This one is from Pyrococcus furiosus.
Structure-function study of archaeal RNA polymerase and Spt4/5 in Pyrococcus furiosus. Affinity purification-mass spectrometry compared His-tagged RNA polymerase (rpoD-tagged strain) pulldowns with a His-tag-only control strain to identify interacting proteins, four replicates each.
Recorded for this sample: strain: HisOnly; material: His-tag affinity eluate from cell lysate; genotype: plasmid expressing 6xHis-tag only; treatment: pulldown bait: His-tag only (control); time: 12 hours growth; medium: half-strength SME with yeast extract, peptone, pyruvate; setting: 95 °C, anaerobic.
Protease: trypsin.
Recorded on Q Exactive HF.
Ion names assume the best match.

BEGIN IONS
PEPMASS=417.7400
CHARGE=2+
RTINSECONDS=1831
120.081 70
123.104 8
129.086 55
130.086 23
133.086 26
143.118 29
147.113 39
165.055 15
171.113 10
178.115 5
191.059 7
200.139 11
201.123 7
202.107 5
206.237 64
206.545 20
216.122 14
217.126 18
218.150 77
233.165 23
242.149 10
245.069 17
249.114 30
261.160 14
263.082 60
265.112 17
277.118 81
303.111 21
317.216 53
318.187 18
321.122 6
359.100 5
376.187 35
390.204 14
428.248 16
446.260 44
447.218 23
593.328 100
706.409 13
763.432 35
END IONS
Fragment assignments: 120.081 [imm. F], 130.086 [y1-17], 143.118 [int(GL-28)], 147.113 [y1], 171.113 [int(GL)], 200.139 [y2-18], 201.123 [y2-17], 218.150 [y2], 233.165 [int(LF-28)], 242.149 [b3], 261.160 [int(LF)], 277.118 [int(FE)], 317.216 [y3], 376.187 [int(FEV)], 390.204 [int(LFE)], 428.248 [y4-18], 446.260 [y4], 593.328 [y5], 706.409 [y6], 763.432 [y7]
Leading candidate: AGLFEVAK
Match confidence: 99%
Theoretical neutral mass: 833.4647 Da | Protein: Vitamin B12-dependent ribonucleoside-diphosphate reductase (rnr, E7FHX6) | Protein's organism: Pyrococcus furiosus | Precursor neutral mass: 833.465 Da | Order not fixed by the main ion series: none